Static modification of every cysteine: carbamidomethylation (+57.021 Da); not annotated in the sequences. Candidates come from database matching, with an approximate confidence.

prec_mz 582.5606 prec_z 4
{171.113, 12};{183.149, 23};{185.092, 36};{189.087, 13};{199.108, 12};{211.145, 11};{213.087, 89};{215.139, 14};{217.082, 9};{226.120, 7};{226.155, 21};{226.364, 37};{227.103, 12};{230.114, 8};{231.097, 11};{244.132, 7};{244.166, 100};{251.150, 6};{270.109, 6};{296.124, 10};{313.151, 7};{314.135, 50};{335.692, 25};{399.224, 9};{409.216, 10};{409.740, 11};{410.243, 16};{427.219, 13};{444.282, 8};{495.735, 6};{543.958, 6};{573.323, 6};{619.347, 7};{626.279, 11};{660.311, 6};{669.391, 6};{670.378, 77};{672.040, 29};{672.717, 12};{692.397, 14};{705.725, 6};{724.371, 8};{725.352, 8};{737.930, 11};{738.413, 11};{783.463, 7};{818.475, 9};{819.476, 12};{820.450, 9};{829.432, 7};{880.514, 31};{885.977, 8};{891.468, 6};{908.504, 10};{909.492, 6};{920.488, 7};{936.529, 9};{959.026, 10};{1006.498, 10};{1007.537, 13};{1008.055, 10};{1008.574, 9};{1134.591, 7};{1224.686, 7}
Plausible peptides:
#1 PDTPTNVQHLTDKPLPESIPK (confident)
Modifications: none
Molecular formula: C103H167N27O34
Monoisotopic mass: 2326.2169 Da
Cleavages seen: 15 of 20
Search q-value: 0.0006
Taxon: Homo sapiens
Precursor neutral mass: 2326.213 Da
Termini: one end was not made by the enzyme
Residues whose order the peaks leave open: P1-D2, Q8-H9, T11-D12, S18-I19, P20-K21
Matched peaks:
{171.113, 12} (int(TP-28));{183.149, 23} (int(PL-28));{185.092, 36} (a2);{189.087, 13} (int(DT-28));{199.108, 12} (int(TP));{211.145, 11} (int(PL));{213.087, 89} (b2);{215.139, 14} (int(LT));{217.082, 9} (int(DT));{226.120, 7} (?);{226.155, 21} (y2-18);{226.364, 37} (?);{227.103, 12} (int(PE));{230.114, 8} (?);{231.097, 11} (?);{244.132, 7} (?);{244.166, 100} (y2);{251.150, 6} (int(HL));{270.109, 6} (?);{296.124, 10} (b3-18);{313.151, 7} (int(PTN));{314.135, 50} (b3);{335.692, 25} (y6^2+);{399.224, 9} (?);{409.216, 10} (?);{409.740, 11} (?);{410.243, 16} (?);{427.219, 13} (int(LPES));{444.282, 8} (y4);{495.735, 6} (b9^2+);{543.958, 6} (?);{573.323, 6} (y5);{619.347, 7} (?);{626.279, 11} (b6);{660.311, 6} (b12^2+);{669.391, 6} (y12^2+);{670.378, 77} (y6);{672.040, 29} (y18^3+);{672.717, 12} (?);{692.397, 14} (?);{705.725, 6} (y19^3+);{724.371, 8} (?);{725.352, 8} (b7);{737.930, 11} (?);{738.413, 11} (?);{783.463, 7} (y7);{818.475, 9} (?);{819.476, 12} (?);{820.450, 9} (?);{829.432, 7} (b15^2+);{880.514, 31} (y8);{885.977, 8} (?);{891.468, 6} (?);{908.504, 10} (y16^2+);{909.492, 6} (?);{920.488, 7} (?);{936.529, 9} (?);{959.026, 10} (y17^2+);{1006.498, 10} (?);{1007.537, 13} (?);{1008.055, 10} (?);{1008.574, 9} (?);{1134.591, 7} (?);{1224.686, 7} (y11)

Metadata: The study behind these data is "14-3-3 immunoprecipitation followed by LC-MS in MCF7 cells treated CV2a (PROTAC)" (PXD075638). The sample under study is from Homo sapiens. Conditions of this sample: strain: MCF7; material: cells; extract: pan-14-3-3 immunoprecipitation. Proteins were proteolysed with trypsin. Tandem mass spectra were obtained on Orbitrap Exploris 480 by means of HCD fragmentation.